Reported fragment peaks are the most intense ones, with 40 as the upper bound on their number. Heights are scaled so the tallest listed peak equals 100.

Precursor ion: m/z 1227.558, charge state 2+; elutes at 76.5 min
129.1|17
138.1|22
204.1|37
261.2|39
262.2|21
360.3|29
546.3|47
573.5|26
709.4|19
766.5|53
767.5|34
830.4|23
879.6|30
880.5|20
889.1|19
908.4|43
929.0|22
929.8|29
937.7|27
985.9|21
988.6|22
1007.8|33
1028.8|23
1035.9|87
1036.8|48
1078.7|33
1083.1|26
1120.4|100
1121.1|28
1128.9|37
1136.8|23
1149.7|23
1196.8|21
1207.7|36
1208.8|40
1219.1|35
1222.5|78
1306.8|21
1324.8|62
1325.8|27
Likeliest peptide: FSSYGSTGSNC(cam)VAEQLGYWVNK, 0.99
Theoretical neutral mass: 2453.0958 Da | Intensity explained: 30% | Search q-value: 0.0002 | Measured neutral mass: 2453.101 Da
Peak identities:
261.2,y2 +NK
360.3,y3 +V
546.3,y4 +W
709.4,y5 +Y
766.5,y6 +G
879.6,y7 +L
1136.8,y9 +EQ
1207.7,y10 +A
1306.8,y11 +V
985.9,y18^2+
988.6,b10
129.1,y1-H2O
767.5,y6 M+1
880.5,y7 M+1

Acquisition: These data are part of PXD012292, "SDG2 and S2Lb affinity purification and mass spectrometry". The sample analysed here came from Arabidopsis thaliana. Anti-GFP or anti-MYC trap immunoprecipitation from 10-day-old seedlings in modified RIPA buffer; single SDS-PAGE gel slice, in-gel trypsin/LysC digestion; nanoLC C18 100-min gradient on Orbitrap Fusion, HCD MS/MS in ion trap. Experimental condition: material: seedlings; time: 10 days old. Cleavage enzyme: trypsin. The data come from Orbitrap Fusion. Fragment tolerance: 0.5 m/z.